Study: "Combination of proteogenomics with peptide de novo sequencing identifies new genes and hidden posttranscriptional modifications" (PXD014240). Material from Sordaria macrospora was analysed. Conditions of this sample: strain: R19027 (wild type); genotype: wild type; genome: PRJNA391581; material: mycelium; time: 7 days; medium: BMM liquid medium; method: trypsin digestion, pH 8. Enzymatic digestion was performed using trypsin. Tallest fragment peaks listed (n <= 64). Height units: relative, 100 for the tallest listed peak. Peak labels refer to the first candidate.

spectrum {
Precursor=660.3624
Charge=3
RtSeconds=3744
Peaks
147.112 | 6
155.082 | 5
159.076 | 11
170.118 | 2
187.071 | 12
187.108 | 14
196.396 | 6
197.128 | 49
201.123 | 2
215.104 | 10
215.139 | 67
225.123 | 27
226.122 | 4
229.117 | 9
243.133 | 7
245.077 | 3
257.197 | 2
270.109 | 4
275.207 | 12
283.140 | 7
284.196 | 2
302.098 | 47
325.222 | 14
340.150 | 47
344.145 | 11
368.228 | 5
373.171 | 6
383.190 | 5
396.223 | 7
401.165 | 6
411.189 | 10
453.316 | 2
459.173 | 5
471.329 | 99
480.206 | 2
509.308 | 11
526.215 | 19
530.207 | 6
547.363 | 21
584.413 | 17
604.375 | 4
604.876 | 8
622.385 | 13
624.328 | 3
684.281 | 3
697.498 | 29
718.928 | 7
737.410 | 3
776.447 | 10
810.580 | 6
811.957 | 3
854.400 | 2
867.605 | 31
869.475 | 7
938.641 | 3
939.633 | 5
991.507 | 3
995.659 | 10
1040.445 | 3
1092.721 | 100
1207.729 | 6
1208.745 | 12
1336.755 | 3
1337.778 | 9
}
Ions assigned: 147.112: y1 | 155.082: internal PG | 159.076: internal DA-CO | 187.071: internal DA | 187.108: internal DV-CO | 197.128: internal PV | 201.123: internal ID-CO | 215.104: internal DV | 215.139: a2 | 225.123: b2-H2O | 229.117: internal ID | 243.133: b2 | 245.077: internal ED | 257.197: y2-H2O | 270.109: internal DPG | 275.207: y2 | 283.140: internal PGAG | 284.196: y5-NH3^2 | 302.098: internal DAD | 325.222: internal PVK | 340.150: b3-H2O | 344.145: internal DVE | 396.223: internal PGAGI | 401.165: internal DADV | 411.189: b4-H2O | 453.316: y4-H2O | 459.173: internal DVED | 471.329: y4 | 509.308: internal PGAGIL | 526.215: b5-H2O | 584.413: y5 | 604.375: y12^2 | 697.498: y6 | 810.580: y7 | 867.605: y8 | 938.641: y9 | 995.659: y10 | 1092.721: y11 | 1207.729: y12
ID: EIDADVEDPGAGILIPVKK [confident]
PTMs: none | Monoisotopic mass: 1978.0623 Da | Precursor mass error: +1.6 ppm | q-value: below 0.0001 | Protein: DNA damage-binding protein 1 (SMACR_04731, A0A8S8ZEN6) | Residues: 219-237 | Neutral mass: 1978.065 Da | Order not shown by the fragments: E1-I2, D3-E7, P16-V17